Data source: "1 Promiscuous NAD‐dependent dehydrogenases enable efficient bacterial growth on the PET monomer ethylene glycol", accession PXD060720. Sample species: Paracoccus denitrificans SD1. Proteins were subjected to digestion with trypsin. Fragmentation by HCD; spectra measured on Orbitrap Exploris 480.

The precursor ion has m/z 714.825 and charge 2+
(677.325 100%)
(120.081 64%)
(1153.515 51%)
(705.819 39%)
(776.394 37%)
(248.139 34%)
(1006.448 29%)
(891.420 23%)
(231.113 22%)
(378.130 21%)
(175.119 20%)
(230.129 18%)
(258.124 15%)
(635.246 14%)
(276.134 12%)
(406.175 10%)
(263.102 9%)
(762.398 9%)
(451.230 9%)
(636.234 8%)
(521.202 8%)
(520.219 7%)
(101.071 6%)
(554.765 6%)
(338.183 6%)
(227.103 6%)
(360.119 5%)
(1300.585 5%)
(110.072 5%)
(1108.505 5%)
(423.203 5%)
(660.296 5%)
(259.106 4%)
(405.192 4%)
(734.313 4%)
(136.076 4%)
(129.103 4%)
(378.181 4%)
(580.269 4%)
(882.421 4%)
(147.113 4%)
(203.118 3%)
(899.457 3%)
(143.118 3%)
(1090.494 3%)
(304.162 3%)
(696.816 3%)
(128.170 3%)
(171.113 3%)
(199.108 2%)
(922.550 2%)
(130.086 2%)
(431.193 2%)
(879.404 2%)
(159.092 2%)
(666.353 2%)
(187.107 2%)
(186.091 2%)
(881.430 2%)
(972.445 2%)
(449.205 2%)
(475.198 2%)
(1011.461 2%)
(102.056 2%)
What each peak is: 677.33: y5; 120.08: immonium F; 1153.52: y9; 705.82: p-H2O²⁺; 776.39: y6; 248.14: a2; 1006.45: y8; 891.42: y7; 378.13: int(FDD); 175.12: y1; 258.12: b2-H2O; 635.25: b5-H2O; 276.13: b2; 406.18: b3-NH3; 263.10: int(FD); 451.23: y3; 636.23: b5-NH3; 521.20: b4-NH3; 520.22: b4-H2O; 101.07: a1; 227.10: int(PE); 1300.59: y10; 423.20: b3; 660.30: y5-NH3; 259.11: b2-NH3; 405.19: b3-H2O; 734.31: b6-H2O; 580.27: y4; 304.16: y2; 199.11: int(PE-CO); 102.06: immonium E
Possible peptides: {"QFFDDVPEFER": "99%"}
Modified residues: none
Formula: C66H89N15O21
Calculated monoisotopic mass: 1427.6357 Da
Backbone bonds with an ion: 10 of 10
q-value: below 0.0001
Neutral mass: 1427.635 Da